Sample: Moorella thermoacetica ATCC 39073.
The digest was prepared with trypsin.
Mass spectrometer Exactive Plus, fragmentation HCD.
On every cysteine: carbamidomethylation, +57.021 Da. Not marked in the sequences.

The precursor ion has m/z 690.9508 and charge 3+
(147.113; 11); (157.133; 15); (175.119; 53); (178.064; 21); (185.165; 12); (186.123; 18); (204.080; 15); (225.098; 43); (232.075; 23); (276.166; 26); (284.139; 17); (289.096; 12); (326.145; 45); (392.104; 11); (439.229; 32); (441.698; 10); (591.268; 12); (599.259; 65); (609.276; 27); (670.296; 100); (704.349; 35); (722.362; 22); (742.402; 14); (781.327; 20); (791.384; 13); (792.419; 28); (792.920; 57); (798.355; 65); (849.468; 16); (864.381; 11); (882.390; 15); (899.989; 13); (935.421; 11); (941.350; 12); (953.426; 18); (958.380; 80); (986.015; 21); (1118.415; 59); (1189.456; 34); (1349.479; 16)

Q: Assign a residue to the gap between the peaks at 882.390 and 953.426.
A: The gap amounts to 71.036; the matching residue is alanine (A) at residue mass 71.037.

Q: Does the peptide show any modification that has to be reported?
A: None to report.

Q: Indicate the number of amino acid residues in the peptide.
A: The peptide is 16 residues long.

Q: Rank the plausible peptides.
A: SHTPWLCACCQACYTR
Certainty: confident, 99%

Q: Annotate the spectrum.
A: 670.296 is y(5) | 958.380 is y(7) | 599.259 is y(4) | 798.355 is y(6) | 1118.415 is y(8) | 175.119 is y(1) | 326.145 is b(3) | 225.098 is b(2) | 704.349 is b(6)-H2O | 1189.456 is y(9) | 439.229 is y(3) | 609.276 is b(5) | 276.166 is y(2) | 232.075 is int(CA) | 722.362 is b(6) | 781.327 is y(6)-NH3 | 953.426 is b(8) | 284.139 is int(PW) | 1349.479 is y(10) | 882.390 is b(7) | 204.080 is int(CA-CO) | 289.096 is int(CQ) | 591.268 is b(5)-H2O | 941.350 is y(7)-NH3 | 392.104 is int(CAC) | 935.421 is b(8)-H2O | 864.381 is b(7)-H2O | 441.698 is b(7)++

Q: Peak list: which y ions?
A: y1, y2, y3, y4, y5, y6, y7, y8, y9 and y10.

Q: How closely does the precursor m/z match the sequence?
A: Calc. m/z 690.9516, error -1.1 ppm.

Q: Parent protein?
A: 4Fe-4S ferredoxin, iron-sulfur binding protein (Moth_0809, Q2RKB2), residues 69 to 84; the same sequence is also encoded elsewhere (other genes: 2).

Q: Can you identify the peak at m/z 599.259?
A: m/z 599.259 is labelled y(4), which refers to the last 4 residues (CYTR), charge 1+.